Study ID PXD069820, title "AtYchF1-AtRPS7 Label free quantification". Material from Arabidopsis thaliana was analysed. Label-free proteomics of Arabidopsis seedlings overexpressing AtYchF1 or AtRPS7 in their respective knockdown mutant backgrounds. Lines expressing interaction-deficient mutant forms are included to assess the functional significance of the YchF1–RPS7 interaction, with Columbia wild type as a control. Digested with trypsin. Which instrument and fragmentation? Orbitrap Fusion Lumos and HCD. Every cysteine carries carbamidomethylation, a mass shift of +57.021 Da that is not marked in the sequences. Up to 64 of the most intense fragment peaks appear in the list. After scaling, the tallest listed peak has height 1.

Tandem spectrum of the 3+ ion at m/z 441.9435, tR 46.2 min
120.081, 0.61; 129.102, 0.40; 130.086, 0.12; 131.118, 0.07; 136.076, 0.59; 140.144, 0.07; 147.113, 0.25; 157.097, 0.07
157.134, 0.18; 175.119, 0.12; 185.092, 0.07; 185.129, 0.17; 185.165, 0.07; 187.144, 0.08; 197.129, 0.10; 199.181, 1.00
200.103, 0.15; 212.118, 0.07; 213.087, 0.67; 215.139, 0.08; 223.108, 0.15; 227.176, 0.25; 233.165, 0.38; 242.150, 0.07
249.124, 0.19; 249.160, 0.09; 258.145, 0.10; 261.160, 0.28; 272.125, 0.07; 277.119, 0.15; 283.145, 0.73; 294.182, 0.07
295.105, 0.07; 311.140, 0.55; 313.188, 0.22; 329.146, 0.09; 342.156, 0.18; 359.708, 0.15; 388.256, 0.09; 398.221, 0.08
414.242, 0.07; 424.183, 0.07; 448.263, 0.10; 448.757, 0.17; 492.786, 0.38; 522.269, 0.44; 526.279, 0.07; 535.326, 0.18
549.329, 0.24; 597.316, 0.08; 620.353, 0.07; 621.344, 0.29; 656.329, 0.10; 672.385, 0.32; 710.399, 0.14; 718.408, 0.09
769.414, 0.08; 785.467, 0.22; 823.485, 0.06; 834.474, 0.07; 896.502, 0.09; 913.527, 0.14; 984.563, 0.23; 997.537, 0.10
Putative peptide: LIIAQIHFLQK
Assignment confidence: 99%
Modified residues: none | Formula: C64H106N16O14 | Error: +0.9 ppm | Explained intensity: 41% | Precursor neutral mass: 1322.809 Da | Order not fixed by the main ion series: L9-Q10
Annotation:
120.08 → immonium F
129.10 → y1-H2O
130.09 → y1-NH3
147.11 → y1
199.18 → a2
227.18 → b2
258.15 → y2-NH3
313.19 → int(IAQ)
388.26 → y3
398.22 → int(IHF)
448.76 → y7-NH3++
492.79 → y8++
526.28 → int(QIHF)
535.33 → y4
549.33 → y9++
672.39 → y5
785.47 → y6
896.50 → y7-NH3
913.53 → y7
984.56 → y8